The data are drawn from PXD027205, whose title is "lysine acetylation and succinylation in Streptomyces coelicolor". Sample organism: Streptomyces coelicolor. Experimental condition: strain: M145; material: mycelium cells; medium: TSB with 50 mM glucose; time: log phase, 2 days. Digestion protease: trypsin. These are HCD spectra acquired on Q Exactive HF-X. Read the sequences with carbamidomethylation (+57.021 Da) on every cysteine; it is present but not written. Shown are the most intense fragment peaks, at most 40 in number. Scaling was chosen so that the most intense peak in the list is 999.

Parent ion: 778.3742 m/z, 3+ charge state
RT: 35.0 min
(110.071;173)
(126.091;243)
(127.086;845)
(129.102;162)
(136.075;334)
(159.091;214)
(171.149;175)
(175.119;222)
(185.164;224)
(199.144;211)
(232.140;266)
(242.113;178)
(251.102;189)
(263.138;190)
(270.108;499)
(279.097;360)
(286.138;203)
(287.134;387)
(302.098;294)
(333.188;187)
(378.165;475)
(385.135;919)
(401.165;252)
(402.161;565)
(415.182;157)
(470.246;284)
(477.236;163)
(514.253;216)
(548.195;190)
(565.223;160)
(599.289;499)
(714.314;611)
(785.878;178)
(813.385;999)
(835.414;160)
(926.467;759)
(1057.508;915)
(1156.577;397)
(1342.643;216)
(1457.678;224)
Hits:
1. DK[Carbamyl]DYVVLDGEVMIVDEHTGR, high
2. [Carbamyl]-DKDYVVLDGEVMIVDEHTGR, very low
The doubt is over which residue is modified.
Modifications: carbamylation on K2 | Molecular formula: C99H157N27O36S | Intensity explained: 85% | Bond coverage: 17 of 19 | Protein match: Protein translocase subunit SecA (secA, P0A4G6) | Location: 315-334
Fragment annotation (best match):
* 175.119 = y1
* 232.140 = y2
* 333.188 = y3
* 470.246 = y4
* 599.289 = y5
* 714.314 = y6
* 813.385 = y7
* 926.467 = y8
* 1057.508 = y9
* 1156.577 = y10
* 1342.643 = y12
* 1457.678 = y13
* 785.878 = y14^2
* 835.414 = y15^2
* 287.134 = b2
* 402.161 = b3
* 565.223 = b4
* 270.108 = b2-17
* 385.135 = b3-17
* 548.195 = b4-17
* 171.149 = int. VV-28
* 199.144 = int. VV
* 251.102 = int. DY-28
* 263.138 = int. YV
* 279.097 = int. DY
* 286.138 = int. LDG
* 302.098 = int. DGE
* 378.165 = int. DYV
* 401.165 = int. DGEV
* 415.182 = int. LDGE
* 477.236 = int. DYVV
* 110.071 = imm(H)
* 136.075 = imm(Y)